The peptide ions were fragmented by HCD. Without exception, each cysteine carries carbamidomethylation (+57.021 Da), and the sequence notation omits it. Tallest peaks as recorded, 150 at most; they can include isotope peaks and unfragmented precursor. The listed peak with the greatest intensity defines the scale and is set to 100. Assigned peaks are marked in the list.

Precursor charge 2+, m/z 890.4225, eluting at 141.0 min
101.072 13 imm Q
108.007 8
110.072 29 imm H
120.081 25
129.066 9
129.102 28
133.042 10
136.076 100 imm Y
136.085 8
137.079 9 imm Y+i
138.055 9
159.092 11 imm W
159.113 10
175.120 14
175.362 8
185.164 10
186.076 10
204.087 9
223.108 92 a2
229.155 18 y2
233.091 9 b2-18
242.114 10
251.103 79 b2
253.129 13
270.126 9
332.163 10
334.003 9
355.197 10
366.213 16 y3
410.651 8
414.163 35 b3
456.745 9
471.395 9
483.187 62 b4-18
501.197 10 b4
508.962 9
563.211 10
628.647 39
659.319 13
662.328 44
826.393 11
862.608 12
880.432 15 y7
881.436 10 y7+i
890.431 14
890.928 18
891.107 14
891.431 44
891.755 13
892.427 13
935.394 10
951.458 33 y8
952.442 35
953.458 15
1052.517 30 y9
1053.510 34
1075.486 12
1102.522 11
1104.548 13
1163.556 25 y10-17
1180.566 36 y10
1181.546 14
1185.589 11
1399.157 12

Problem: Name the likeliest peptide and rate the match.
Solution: {"SYYSVQTAEWQAHPL": "99%"}

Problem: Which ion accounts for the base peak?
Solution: That peak, m/z 136.076, is imm Y: the immonium ion of tyrosine.

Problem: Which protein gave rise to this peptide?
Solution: Prenylcysteine oxidase 1-like (PCYOX1L, Q8NBM8), residues 413 to 427.

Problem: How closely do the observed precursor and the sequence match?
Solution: Against the calculated m/z of 890.4205, the error is +2.3 ppm.